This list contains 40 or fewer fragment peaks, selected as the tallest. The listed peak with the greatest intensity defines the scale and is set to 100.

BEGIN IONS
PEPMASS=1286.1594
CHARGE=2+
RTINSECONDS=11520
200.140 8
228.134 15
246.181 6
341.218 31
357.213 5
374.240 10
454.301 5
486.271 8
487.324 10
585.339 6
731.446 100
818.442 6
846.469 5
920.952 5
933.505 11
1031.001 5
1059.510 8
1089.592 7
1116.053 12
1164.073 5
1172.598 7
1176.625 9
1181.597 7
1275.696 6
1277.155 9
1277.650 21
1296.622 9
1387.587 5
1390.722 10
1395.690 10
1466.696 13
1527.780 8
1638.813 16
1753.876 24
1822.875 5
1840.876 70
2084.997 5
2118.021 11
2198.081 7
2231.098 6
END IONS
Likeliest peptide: NLILGGYSPEHDVSGVSDPFLQVK (almost certain)
Modified residues: none
Chemical formula: C116H179N29O37
Calculated mass: 2570.3017 Da
Mass error: +1.0 ppm
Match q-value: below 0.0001
From protein: AP-1 complex subunit gamma (AP-1gamma, Q7KVR8)
Location: 272-295
Species: Drosophila melanogaster
Precursor neutral mass: 2570.304 Da
Order taken from the database: N1-L2, G6-S8, P9-E10, G15-V16, P19-F20, V23-K24
Identified fragments:
200.140 → a2
228.134 → b2
246.181 → y2
341.218 → b3
357.213 → y3-NH3
374.240 → y3
454.301 → b4
486.271 → int(PFLQ)
487.324 → y4
585.339 → int(PFLQV)
731.446 → y6
818.442 → b8
846.469 → y7
933.505 → y8
1031.001 → y19++
1059.510 → y20++
1089.592 → y10
1116.053 → y21++
1164.073 → y22-NH3++
1172.598 → y22++
1176.625 → y11
1181.597 → b11
1275.696 → y12
1277.155 → p-H2O++
1277.650 → p-NH3++
1296.622 → b12
1390.722 → y13
1395.690 → b13
1527.780 → y14
1638.813 → b16
1753.876 → y16
1822.875 → b18-H2O
1840.876 → b18
2084.997 → b20
2118.021 → y20
2198.081 → b21
2231.098 → y21

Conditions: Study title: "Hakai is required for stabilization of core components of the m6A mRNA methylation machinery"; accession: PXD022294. Material from Drosophila melanogaster was analysed. Sample details: strain: S2R+; material: cells; genotype: control knockdown (lacZ dsRNA). The protease used was trypsin. Data were collected with HCD fragmentation on Q Exactive Plus.